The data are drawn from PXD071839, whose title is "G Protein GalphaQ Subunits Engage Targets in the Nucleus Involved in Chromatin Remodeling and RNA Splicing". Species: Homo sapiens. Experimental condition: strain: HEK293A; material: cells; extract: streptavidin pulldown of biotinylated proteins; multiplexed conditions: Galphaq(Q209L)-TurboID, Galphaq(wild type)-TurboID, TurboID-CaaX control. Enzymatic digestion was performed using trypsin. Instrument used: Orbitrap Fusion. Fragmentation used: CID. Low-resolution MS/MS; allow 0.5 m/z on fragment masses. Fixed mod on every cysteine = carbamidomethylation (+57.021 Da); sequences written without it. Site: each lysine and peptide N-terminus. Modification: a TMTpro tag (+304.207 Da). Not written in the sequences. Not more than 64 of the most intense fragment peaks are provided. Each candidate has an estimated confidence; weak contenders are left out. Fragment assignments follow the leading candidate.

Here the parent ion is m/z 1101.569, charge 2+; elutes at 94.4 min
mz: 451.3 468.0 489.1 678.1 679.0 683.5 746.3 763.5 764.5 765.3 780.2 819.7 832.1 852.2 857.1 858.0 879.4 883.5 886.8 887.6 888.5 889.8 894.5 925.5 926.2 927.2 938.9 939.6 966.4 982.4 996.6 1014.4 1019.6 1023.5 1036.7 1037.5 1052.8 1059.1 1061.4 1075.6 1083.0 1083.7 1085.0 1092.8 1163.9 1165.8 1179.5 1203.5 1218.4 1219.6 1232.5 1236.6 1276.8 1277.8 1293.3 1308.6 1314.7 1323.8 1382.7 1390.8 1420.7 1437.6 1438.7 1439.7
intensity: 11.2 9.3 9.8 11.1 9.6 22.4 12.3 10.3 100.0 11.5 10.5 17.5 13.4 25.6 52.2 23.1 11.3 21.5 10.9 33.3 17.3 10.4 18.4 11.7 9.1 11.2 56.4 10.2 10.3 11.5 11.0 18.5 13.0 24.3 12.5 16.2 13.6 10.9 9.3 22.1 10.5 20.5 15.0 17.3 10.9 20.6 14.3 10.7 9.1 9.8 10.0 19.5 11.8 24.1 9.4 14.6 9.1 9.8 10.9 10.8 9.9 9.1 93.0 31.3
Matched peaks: y1 = 451.3, y4 = 764.5, y5 = 879.4, y6 = 966.4, y7 = 1037.5, y10 = 1308.6, b6 = 894.5, b7 = 1023.5, b10 = 1236.6, b12 = 1438.7, b10-NH3 = 1219.6, b12-H2O = 1420.7, parent-H2O^2 = 1092.8, y4 M+1 = 765.3, b12 M+1 = 1439.7
Proposed peptides: {"SQMSGVEAAASDPSEK": "90%"}
Molecular formula: C79[13C]14H154N20[15N]4O34S | Monoisotopic mass: 2201.1131 Da | Share of listed intensity explained: 34% | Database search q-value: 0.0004 | Measured neutral mass: 2201.123 Da | Residues the ladder does not order: S1-V6, P13-E15